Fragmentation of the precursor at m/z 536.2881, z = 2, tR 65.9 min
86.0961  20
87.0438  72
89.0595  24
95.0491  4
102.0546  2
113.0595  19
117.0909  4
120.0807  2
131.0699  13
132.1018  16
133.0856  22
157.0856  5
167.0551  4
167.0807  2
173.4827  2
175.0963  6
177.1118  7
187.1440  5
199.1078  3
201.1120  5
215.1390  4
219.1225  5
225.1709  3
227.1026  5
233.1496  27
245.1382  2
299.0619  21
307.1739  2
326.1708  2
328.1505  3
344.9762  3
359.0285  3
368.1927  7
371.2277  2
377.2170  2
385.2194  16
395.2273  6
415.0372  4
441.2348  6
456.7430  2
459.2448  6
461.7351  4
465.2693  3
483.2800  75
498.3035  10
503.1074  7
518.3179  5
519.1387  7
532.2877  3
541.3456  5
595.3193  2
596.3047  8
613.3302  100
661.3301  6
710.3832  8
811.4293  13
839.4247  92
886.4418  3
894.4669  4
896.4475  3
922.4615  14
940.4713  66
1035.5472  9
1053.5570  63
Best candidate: RLDIDPETI - 0.99
PTMs: none
Chemical formula: C46H78N12O17
Calculated mass: 1070.5608 Da
Precursor mass error: +0.8 ppm
Explained intensity: 49%
Cleavages seen: 6 of 8
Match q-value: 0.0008
Protein match: C-1-tetrahydrofolate synthase, cytoplasmic (MTHFD1, P11586)
Taxon: Homo sapiens
Measured neutral mass: 1070.562 Da
Interpreted peaks:
86.0961	immonium L/I
102.0546	immonium E
132.1018	y1
199.1078	internal PE-CO
215.1390	y2-H2O
227.1026	internal PE
233.1496	y2
326.1708	internal IDP
328.1505	internal PET
368.1927	b3-NH3
385.2194	b3
441.2348	y4-H2O
459.2448	y4
461.7351	b8-H2O++
498.3035	b4
595.3193	b5-H2O
596.3047	b5-NH3
613.3302	b5
710.3832	b6
811.4293	a7
839.4247	b7
922.4615	b8-H2O
940.4713	b8

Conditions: Sample origin: Homo sapiens. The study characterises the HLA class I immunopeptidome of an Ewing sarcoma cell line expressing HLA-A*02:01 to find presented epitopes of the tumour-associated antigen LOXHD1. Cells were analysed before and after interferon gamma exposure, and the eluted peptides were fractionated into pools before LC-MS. Sample conditions: run type: fraction series; strain: SK-N-MC expressing HLA-A*02:01; material: cells; health: Ewing sarcoma; treatment: untreated; extract: HLA class I peptides (bb7.2 immunoprecipitation); fraction: 1. The peptides were not produced by a protease digestion step. Spectrometer: Orbitrap Fusion.